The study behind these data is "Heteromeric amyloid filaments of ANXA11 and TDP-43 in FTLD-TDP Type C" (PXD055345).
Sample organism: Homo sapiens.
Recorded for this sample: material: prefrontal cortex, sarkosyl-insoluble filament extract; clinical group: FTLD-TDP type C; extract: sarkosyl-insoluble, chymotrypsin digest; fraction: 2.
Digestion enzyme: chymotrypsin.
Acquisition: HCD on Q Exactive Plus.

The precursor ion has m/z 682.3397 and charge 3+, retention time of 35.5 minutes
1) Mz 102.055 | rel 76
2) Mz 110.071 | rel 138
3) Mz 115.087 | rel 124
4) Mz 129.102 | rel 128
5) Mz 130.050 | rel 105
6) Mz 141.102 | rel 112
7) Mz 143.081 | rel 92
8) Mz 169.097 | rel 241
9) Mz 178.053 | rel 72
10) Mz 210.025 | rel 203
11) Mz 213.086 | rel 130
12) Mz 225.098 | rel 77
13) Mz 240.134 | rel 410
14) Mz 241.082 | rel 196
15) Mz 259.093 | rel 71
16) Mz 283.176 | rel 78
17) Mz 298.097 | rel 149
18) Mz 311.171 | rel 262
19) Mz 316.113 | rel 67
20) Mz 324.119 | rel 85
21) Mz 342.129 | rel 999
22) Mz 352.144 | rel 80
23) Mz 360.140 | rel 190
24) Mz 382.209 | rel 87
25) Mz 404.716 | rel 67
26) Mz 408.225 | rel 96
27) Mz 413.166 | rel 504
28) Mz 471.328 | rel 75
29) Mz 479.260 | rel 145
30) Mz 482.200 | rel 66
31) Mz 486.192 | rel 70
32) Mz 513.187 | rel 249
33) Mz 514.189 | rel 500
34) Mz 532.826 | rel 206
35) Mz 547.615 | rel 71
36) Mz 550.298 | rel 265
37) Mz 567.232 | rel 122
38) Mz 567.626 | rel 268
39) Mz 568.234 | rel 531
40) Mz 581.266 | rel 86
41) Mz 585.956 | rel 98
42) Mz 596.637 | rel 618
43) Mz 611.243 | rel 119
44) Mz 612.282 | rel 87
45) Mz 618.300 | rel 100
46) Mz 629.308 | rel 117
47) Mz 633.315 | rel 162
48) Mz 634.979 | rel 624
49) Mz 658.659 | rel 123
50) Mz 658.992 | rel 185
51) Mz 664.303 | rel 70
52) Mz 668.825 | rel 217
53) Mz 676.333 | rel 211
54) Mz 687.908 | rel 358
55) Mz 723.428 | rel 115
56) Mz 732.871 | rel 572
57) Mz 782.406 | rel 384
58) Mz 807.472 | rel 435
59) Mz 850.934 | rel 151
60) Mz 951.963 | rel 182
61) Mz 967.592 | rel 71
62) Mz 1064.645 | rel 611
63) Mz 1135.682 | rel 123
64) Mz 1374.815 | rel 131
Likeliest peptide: AADSHVKIC(+57.02)QRAEGAERF
Confidence: 0.90
Mods: carbamidomethylation on C9; Theoretical neutral mass: 2043.9909 Da; Source protein: Endonuclease domain-containing 1 protein (ENDOD1, O94919); Stretches of unproven order: C9-F18
Ions assigned: 102.055: E immonium; 110.071: H immonium; 115.087: a(2); 143.081: b(2); 482.200: b(5); 581.266: b(6); 596.637: y(15)+++; 612.282: y(10)++; 634.979: y(16)+++; 658.659: y(17)+++; 658.992: y(17)+++ 13C; 668.825: y(11)++; 676.333: p-H2O+++; 732.871: y(12)++; 782.406: y(13)++; 850.934: y(14)++; 951.963: y(16)++